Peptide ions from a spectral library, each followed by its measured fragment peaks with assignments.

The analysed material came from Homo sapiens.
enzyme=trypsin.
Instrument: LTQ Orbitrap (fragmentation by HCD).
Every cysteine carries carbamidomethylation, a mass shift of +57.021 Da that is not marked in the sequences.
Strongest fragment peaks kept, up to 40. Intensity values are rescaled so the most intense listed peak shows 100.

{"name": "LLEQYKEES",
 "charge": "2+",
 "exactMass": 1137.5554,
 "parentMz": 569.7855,
 "peaks": {"199.180": [100, "a2"],"886.497": 59,"227.175": [53, "b2"],"716.395": 37,"911.513": 33,"617.327": 28,"912.397": [27, "y7"],"504.242": [27, "y8-18^2+"],"456.261": 22,"143.118": 19,"655.295": [19, "y5"],"798.429": 19,"171.113": 17,"669.369": 16,"253.165": 16,"129.102": 16,"910.512": 15,"492.231": [13, "y4"],"807.353": 13,"185.165": 13,"853.424": 13,"797.428": 12,"290.146": 11,"292.166": 11,"270.181": 11,"783.354": [10, "y6"],"780.400": 10,"512.804": 10,"678.313": 10,"894.387": [10, "y7-18"],"175.119": 10,"925.464": 9,"1025.484": [9, "y8"],"213.160": 9,"442.241": 9,"553.279": 9,"697.339": 9,"455.760": 8,"660.302": 8,"766.334": [8, "y6-17"]}}
Certainty: very high

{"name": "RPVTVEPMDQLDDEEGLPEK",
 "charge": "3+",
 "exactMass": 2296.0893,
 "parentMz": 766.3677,
 "peaks": {"682.388": [100, "b6"],"373.208": [98, "y3"],"1031.453": [73, "y9"],"1025.507": [40, "b9"],"427.255": 40,"910.481": [36, "b8"],"1153.557": [32, "b10"],"748.439": 26,"1144.541": [25, "y10"],"916.428": [24, "y8"],"159.091": 23,"747.441": 21,"553.344": [21, "b5"],"390.225": [21, "b7^2+"],"344.127": [20, "internal PMD"],"932.448": 19,"657.834": 17,"472.191": 16,"129.102": [16, "y1-18"],"244.095": [14, "internal DQ"],"432.247": 13,"746.375": 13,"402.235": 13,"577.286": [12, "b10^2+"],"757.889": 12,"521.768": 12,"147.113": [12, "y1"],"1102.516": 12,"881.407": 11,"888.417": 11,"672.354": [11, "y6"],"945.430": 11,"872.496": 10,"242.150": [10, "internal QL"],"808.368": [10, "y14^2+"],"227.103": [10, "internal EP"],"1013.450": [10, "y9-18"],"543.314": [10, "y5"],"672.814": 10,"1232.664": 10}}
Certainty: very high